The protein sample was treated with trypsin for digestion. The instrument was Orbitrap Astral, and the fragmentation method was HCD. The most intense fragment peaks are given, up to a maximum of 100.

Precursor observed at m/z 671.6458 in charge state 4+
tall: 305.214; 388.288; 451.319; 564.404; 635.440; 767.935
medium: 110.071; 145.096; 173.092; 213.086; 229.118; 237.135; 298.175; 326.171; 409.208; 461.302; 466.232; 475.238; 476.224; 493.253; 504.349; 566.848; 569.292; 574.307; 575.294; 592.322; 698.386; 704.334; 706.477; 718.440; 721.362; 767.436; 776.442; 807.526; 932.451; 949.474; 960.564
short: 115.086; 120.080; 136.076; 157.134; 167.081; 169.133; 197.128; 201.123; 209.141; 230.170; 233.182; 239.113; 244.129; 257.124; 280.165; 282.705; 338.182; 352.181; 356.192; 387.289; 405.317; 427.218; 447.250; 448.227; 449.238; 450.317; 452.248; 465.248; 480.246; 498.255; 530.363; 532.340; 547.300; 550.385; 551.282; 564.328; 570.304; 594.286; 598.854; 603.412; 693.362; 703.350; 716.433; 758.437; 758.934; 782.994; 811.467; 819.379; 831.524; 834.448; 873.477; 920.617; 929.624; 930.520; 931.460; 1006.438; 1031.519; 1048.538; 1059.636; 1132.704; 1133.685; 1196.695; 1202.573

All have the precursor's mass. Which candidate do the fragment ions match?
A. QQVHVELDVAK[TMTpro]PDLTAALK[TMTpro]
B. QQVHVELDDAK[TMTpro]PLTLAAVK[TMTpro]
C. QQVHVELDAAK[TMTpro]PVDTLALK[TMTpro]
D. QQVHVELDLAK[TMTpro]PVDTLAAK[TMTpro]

Result: A, QQVHVELDVAK[TMTpro]PDLTAALK[TMTpro]. b and y ion matches: 19 for A, 10 for B, 13 for C and 11 for D.

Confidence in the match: 99%
Annotated peaks: 451.32 = y1 +K[TMTpro] | 564.40 = y2 +L | 282.71 = y2(2+) | 635.44 = y3 +A | 706.48 = y4 +A | 807.53 = y5 +T | 920.62 = y6 +L | 566.85 = y8(2+) +PD | 782.99 = y9(2+) +K[TMTpro] | 257.12 = b2 +QQ | 356.19 = b3 +V | 493.25 = b4 +H | 592.32 = b5 +V | 721.36 = b6 +E | 834.45 = b7 +L | 949.47 = b8 +D | 475.24 = b8(2+) | 1048.54 = b9 +V | 776.44 = b11(2+) +AK[TMTpro] | 239.11 = b2-18 | 338.18 = b3-18 | 476.22 = b4-17 | 574.31 = b5-18 | 575.29 = b5-17 | 703.35 = b6-18 | 704.33 = b6-17 | 352.18 = b6-18(2+) | 931.46 = b8-18 | 932.45 = b8-17 | 466.23 = b8-18(2+) | 1031.52 = b9-17 | 551.28 = b10-18(2+) | 767.44 = b11-18(2+) | 767.94 = b11-17(2+) | 873.48 = b13-18(2+) | 930.52 = b14-17(2+) | 564.33 = a5 | 693.36 = a6 | 145.10 = int(TA-28) | 173.09 = int(TA) | 201.12 = int(VE-28) | 209.14 = int(VH-28) | 213.09 = int(PD) | 229.12 = int(VE) | 237.14 = int(VH) | 244.13 = int(TAA) | 326.17 = int(PDL) | 427.22 = int(PDLT) | 465.25 = int(VHVE) | 498.26 = int(PDLTA) | 504.35 = int(AK[TMTpro]) | 530.36 = int(K[TMTpro]P) | 569.29 = int(PDLTAA) | 603.41 = int(VAK[TMTpro]) | 718.44 = int(DVAK[TMTpro]) | 110.07 = imm H | 305.21 = whole tag